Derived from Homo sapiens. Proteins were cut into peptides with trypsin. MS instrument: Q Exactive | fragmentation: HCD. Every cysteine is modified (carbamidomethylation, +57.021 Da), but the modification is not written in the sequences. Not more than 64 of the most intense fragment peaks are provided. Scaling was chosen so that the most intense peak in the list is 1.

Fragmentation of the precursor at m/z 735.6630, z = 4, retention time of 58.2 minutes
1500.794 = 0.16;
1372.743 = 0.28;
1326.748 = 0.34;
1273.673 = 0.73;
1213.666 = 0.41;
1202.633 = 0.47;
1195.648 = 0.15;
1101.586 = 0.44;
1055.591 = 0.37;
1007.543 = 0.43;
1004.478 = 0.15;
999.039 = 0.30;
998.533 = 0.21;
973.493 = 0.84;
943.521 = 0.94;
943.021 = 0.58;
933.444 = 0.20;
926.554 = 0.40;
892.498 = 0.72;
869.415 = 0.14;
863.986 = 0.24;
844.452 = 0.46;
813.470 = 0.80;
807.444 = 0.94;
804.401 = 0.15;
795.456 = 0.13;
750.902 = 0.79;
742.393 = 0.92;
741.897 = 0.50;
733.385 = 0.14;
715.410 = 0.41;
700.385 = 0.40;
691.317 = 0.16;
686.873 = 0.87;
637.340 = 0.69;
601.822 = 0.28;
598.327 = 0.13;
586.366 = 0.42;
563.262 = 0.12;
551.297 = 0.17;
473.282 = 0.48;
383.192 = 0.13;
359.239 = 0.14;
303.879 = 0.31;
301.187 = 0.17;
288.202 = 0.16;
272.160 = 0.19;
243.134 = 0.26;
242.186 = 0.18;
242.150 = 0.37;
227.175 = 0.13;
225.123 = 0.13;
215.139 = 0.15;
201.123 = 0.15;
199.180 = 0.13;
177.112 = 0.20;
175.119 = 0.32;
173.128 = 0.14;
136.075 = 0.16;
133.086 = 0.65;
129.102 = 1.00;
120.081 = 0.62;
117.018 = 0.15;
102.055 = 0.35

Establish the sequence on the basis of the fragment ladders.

Since the precursor at m/z 735.6630 has charge 4+, its neutral mass is 2938.623 Da.

y-ion ladder, read starting at the C-terminus, from H2O plus a proton (19.018):
y1 175.119: +156.101 = R
y2 288.202: +113.083 = L/I
y3 359.239: +71.037 = A
y4 473.282: +114.043 = N
y5 586.366: +113.084 = L/I
y6 715.410: +129.044 = E
y7 844.452: +129.042 = E
y8 973.493: +129.041 = E
y9 1101.586: +128.093 = K
y10 1202.633: +101.047 = T
y11 1273.673: +71.040 = A
y12 1372.743: +99.070 = V
y13 1500.794: +128.051 = Q
From the last y ion to the intact peptide (MH+): 1438.84 = residues left unassigned

b series, read from the N-terminus, starting from a proton (1.007):
b2 242.186: +241.179 = a gap (could be K + L/I, in either order)
b? 700.385: +458.199 = residues left unassigned
b? 813.470: +113.085 = L/I
b? 926.554: +113.084 = L/I
b? 1055.591: +129.037 = E
b? 1213.666: +158.075 = a gap (could be A + S, or G + T, in either order)
b? 1326.748: +113.082 = L/I

Joining the ladders at b 1326.748 and y 1500.794: 113.10 = L/I

Result: [gap 241.179][gap 458.199]LLE[gap 158.075]LLQVATKEEELNALR, incomplete where a mass is shown. L stands for leucine or isoleucine, which have the same mass.

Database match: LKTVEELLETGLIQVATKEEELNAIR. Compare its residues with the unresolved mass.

LK accounts for the 241.179 gap (calc. 241.179).
TVEE accounts for the 458.199 gap (calc. 458.201).
TG accounts for the 158.075 gap (calc. 158.069).
The peptide's calculated mass is 2938.623 Da.

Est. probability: 0.98
Peak annotations: {"102.06": "immonium E", "173.13": "internal TV-CO", "175.12": "y1", "199.18": "internal LL-CO", "201.12": "internal TV", "215.14": "internal EL-CO", "225.12": "internal EL-H2O", "227.18": "internal LL", "242.15": "internal IQ", "242.19": "b2", "243.13": "internal EL", "272.16": "internal TGL", "288.20": "y2", "301.19": "internal ATK", "359.24": "y3", "473.28": "y4", "551.30": "y9++", "586.37": "y5", "598.33": "b11-H2O++", "601.82": "y10++", "637.34": "y11++", "686.87": "y12++", "700.39": "b6", "715.41": "y6", "741.90": "y13-H2O++", "742.39": "y13-NH3++", "750.90": "y13++", "795.46": "b7-H2O", "807.44": "y14++", "813.47": "b7", "844.45": "y7", "863.99": "y15++", "892.50": "y16++", "926.55": "b8", "943.02": "y17++", "943.52": "y17++ M+1", "973.49": "y8", "998.53": "y18-H2O++", "999.04": "y18-H2O++ M+1", "1007.54": "y18++", "1055.59": "b9", "1101.59": "y9", "1195.65": "b11-H2O", "1202.63": "y10", "1213.67": "b11", "1273.67": "y11", "1326.75": "b12", "1372.74": "y12", "1500.79": "y13"}